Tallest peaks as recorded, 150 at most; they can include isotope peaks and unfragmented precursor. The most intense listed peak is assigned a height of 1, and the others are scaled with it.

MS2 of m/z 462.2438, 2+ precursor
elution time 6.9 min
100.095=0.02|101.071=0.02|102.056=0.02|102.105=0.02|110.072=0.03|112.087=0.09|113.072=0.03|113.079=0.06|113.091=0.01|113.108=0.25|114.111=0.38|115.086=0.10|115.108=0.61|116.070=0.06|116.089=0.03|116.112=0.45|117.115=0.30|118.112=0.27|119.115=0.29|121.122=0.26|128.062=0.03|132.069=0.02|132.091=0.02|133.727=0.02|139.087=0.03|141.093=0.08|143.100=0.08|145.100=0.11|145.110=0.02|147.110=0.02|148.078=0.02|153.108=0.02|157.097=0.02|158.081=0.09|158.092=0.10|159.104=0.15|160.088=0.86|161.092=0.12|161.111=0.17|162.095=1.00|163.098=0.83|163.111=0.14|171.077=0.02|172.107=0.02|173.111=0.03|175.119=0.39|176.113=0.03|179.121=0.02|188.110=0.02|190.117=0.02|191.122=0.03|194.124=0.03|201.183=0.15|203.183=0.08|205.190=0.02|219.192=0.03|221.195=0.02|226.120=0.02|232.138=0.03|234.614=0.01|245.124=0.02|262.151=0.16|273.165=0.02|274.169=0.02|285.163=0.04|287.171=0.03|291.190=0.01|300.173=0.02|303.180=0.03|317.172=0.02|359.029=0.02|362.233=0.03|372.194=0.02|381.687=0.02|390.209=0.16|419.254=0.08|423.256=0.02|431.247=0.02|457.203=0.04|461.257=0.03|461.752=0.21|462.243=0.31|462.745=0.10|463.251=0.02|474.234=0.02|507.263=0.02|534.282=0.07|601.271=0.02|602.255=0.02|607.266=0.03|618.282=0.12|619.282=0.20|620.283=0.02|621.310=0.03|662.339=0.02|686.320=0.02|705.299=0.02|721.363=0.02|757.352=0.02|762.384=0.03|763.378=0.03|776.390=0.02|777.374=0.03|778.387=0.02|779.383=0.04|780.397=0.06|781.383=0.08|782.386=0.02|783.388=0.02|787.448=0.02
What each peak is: 115.108 is reporter ion | 116.112 is reporter ion | 175.119 is y1 | 114.111 is reporter ion | 462.243 is parent++ | 117.115 is reporter ion | 119.115 is reporter ion | 118.112 is reporter ion | 121.122 is reporter ion | 113.108 is reporter ion | 390.209 is y4 | 462.745 is parent++ 13C | 158.092 is y1-NH3 | 112.087 is R-NH3 immonium | 419.254 is b2 | 534.282 is b3 | 621.310 is b4 | 362.233 is b1 | 232.138 is y2 | 303.180 is y3 | 463.251 is parent++ 13C2 | 372.194 is y4-H2O | 113.091 is R-NH3 immonium 13C
Assignment: [iTRAQ8plex]-GGDSAGR
Assignment confidence: near certain, 98%
Lower-ranked matches: nothing close
Modified residues: an iTRAQ 8-plex tag on the N-terminus
Calculated monoisotopic mass: 922.4775 Da
Mass error: -4.8 ppm
From protein: Heterogeneous nuclear ribonucleoprotein U (HNRNPU, Q00839)
Residues whose order the peaks leave open: none

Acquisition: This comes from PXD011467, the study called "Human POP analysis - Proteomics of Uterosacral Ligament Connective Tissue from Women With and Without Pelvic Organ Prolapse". The biological material was derived from Homo sapiens. Conditions of this sample: material: uterosacral ligament connective tissue. The digesting enzyme was trypsin. The instrument used was Q Exactive.